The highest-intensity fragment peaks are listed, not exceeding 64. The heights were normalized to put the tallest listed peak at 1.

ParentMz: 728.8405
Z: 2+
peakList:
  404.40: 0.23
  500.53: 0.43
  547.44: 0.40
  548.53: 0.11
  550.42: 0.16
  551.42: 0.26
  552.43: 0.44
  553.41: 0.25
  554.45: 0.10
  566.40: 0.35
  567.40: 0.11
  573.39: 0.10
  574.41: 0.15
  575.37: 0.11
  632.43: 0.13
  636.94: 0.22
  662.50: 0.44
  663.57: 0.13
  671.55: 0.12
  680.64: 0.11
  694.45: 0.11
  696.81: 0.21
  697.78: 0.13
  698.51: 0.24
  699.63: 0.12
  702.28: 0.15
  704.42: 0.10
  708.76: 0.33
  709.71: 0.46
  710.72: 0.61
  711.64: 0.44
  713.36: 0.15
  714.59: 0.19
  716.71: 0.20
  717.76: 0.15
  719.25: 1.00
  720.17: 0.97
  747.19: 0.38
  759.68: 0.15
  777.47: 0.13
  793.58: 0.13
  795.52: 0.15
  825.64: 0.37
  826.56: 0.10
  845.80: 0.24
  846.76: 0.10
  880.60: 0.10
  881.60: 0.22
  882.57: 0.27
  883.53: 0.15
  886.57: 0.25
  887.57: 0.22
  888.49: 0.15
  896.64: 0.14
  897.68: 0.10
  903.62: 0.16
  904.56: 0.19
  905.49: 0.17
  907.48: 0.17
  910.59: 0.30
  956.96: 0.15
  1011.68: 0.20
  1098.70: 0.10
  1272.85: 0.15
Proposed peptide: AISSSDAYDPQFR
Est. probability: 0.99
Chemical formula: C63H93N17O23; Intensity explained: 21%; Bond coverage: 7 of 12; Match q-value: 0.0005; Residues whose order the peaks leave open: A1-I2, P10-R13
Explained peaks:
y4	547.44
y4 isotope	548.53
b7	632.43
y11^2+	636.94
y5	662.50
y5 isotope	663.57
b8-18	777.47
b8	795.52
y6	825.64
y6 isotope	826.56
y7	896.64
y7 isotope	897.68
b9	910.59
y8	1011.68
y9	1098.70
y11	1272.85

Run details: Sample: Selaginella moellendorffii. Sample conditions: run type: fraction series; material: green tissue; extract: native protein extract, size exclusion chromatography; fraction: SEC fraction 04. The proteins were cleaved with trypsin. These spectra were measured on Orbitrap Fusion Lumos. Fragments were measured at unit resolution, so match them within 0.5 m/z.